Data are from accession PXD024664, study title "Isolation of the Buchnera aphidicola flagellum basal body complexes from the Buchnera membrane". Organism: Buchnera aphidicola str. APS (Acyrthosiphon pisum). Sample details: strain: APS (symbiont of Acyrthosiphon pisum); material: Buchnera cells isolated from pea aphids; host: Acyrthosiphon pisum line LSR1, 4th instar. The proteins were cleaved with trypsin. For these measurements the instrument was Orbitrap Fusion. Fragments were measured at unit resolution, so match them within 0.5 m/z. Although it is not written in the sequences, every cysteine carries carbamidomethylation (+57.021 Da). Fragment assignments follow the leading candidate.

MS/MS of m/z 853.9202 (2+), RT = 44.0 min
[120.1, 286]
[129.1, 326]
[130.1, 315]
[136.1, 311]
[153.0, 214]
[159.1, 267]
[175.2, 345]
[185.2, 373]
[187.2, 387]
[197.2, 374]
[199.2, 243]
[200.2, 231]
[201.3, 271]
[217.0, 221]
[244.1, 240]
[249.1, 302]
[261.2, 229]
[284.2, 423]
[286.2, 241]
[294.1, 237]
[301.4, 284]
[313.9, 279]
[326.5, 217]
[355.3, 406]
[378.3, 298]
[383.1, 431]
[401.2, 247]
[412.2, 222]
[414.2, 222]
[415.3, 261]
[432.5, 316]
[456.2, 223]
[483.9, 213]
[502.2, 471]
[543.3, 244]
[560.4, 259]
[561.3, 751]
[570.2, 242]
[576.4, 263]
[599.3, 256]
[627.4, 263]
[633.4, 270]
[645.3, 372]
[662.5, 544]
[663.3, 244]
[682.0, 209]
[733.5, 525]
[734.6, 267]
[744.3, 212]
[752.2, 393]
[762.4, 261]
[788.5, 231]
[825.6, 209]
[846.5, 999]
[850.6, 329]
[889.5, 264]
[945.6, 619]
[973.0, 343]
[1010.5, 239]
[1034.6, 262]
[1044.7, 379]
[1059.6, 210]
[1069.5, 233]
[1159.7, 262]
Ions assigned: 561.3 y5, 662.5 y6 +T, 733.5 y7 +A, 846.5 y8 +I, 945.6 y9 +V, 1044.7 y10 +V, 1159.7 y11 +D, 187.2 b2 +EG, 286.2 b3 +V, 401.2 b4 +D, 762.4 b7 +FDV, 261.2 y2-NH3, 543.3 y5-H2O, 744.3 b7-H2O, 159.1 a2, 120.1 F immonium, 734.6 y7 M+1
Interpretation: EGVDFDVVIATPDAMK (confident, 99%)
Formula: C75H119N17O26S
Calculated mass: 1705.8233 Da
Precursor mass error: +1.5 ppm
Bonds covered: 10 of 15
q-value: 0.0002
Protein match: Large ribosomal subunit protein uL1 (rplA, P57149)
Location: 107-122
Precursor neutral mass: 1705.826 Da
Order not fixed by the main ion series: E1-G2, P12-K16